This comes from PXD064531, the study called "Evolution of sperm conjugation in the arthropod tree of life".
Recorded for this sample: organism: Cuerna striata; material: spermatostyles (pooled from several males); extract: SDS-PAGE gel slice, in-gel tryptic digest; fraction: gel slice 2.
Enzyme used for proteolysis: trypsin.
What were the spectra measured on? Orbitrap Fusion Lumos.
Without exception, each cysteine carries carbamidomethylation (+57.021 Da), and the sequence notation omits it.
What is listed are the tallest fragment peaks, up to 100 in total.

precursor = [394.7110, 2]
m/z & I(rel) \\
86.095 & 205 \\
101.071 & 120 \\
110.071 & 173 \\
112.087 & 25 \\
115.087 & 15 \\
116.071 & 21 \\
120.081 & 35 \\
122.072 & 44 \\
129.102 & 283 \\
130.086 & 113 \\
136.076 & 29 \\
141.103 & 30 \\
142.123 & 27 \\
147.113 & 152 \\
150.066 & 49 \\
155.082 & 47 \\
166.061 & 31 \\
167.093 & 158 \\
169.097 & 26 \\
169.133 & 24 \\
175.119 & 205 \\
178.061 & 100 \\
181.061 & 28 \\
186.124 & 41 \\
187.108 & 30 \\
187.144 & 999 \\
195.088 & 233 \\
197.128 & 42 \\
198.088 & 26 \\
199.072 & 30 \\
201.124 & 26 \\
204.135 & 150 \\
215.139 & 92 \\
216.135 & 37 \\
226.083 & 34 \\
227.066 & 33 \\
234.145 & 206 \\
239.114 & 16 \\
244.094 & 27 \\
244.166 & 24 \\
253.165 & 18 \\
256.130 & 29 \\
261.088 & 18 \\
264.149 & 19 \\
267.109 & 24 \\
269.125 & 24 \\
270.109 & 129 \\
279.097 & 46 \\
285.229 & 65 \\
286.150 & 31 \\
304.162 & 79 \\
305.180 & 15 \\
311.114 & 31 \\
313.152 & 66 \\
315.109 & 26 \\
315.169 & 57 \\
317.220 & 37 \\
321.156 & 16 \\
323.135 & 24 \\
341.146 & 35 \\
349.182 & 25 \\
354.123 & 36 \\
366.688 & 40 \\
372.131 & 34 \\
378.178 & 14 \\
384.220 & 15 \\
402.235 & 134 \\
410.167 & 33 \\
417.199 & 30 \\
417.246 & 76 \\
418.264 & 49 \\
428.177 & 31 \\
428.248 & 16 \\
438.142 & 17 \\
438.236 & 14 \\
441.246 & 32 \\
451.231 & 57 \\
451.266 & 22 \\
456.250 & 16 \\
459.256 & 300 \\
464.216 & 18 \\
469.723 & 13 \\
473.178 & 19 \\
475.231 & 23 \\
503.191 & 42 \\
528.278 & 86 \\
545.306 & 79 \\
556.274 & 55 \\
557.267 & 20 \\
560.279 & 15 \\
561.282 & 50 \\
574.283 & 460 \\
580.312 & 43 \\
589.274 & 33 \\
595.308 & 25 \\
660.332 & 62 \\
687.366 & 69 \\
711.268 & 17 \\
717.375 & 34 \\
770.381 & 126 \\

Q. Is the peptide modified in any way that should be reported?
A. None.

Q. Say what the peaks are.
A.
- 147.113: y1 +K
- 234.145: y2 +S
- 305.180: y3 +A
- 402.235: y4 +P
- 459.256: y5 +G
- 574.283: y6 +D
- 687.366: y7 +L
- 215.139: b2 +TL
- 129.102: y1-H2O
- 130.086: y1-NH3
- 216.135: y2-H2O
- 384.220: y4-H2O
- 441.246: y5-H2O
- 556.274: y6-H2O
- 197.128: b2-H2O
- 187.144: a2
- 141.103: internal PA-CO
- 155.082: internal GP
- 169.097: internal PA
- 256.130: internal PAS
- 270.109: internal DGP
- 313.152: internal GPAS
- 341.146: internal DGPA
- 86.095: Imm-L/I

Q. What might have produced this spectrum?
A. TLDGPASK, very high